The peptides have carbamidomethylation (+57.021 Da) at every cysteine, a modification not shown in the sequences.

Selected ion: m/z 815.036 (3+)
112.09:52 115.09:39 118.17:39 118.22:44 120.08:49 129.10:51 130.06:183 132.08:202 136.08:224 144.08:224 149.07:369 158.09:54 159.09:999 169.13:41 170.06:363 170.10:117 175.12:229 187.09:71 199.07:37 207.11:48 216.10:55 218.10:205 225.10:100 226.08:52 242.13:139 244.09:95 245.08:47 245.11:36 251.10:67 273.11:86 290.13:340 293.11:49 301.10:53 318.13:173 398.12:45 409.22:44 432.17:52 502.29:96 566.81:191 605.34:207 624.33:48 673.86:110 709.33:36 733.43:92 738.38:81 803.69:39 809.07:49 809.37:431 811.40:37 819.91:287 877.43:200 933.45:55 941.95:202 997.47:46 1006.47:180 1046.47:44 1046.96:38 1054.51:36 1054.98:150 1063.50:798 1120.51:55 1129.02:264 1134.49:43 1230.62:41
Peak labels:
  159.09 immonium W
  1063.50 y17²⁺
  809.37 precursor-NH3³⁺
  290.13 a2
  819.91 y13²⁺
  1129.02 y18²⁺
  175.12 y1
  136.08 immonium Y
  605.34 y5
  941.95 y15²⁺
  877.43 y14²⁺
  566.81 y9²⁺
  1006.47 y16²⁺
  318.13 b2
  1054.98 y17-NH3²⁺
  673.86 y11²⁺
  502.29 y8²⁺
  244.09 int NE
  733.43 y6
  738.38 y12²⁺
  1120.51 y18-NH3²⁺
  216.10 int NE-CO
  158.09 y1-NH3
  226.08 int NE-H2O
  112.09 immonium R-NH3
  432.17 b3
  120.08 immonium F
  293.11 int YE
  624.33 y10²⁺
  245.08 int ED
  997.47 y16-H2O²⁺
  409.22 y3
  1230.62 y10-NH3
  811.40 y13-NH3²⁺
  709.33 y17³⁺
Sequence: WMNEEDYEVDENRKPVSFR [very strong]
Modifications: none
Molecular formula: C106H155N29O36S
Monoisotopic mass: 2442.0910 Da
Cleavages seen: 15 of 18
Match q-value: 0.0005
From protein: SWI/SNF complex subunit SMARCC1 (SMARCC1, Q92922)
Residues: 279-297
Species: Homo sapiens
Cleavage: one end was not made by the enzyme

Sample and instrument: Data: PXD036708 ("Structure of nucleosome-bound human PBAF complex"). The sample was prepared from Homo sapiens. Sample conditions: strain: Expi293F; material: purified recombinant PBAF complex bound to acetylated nucleosome; treatment: DSS cross-linking with ADP-BeF3. enzyme=trypsin. The spectra come from Q Exactive, and fragmentation was by HCD.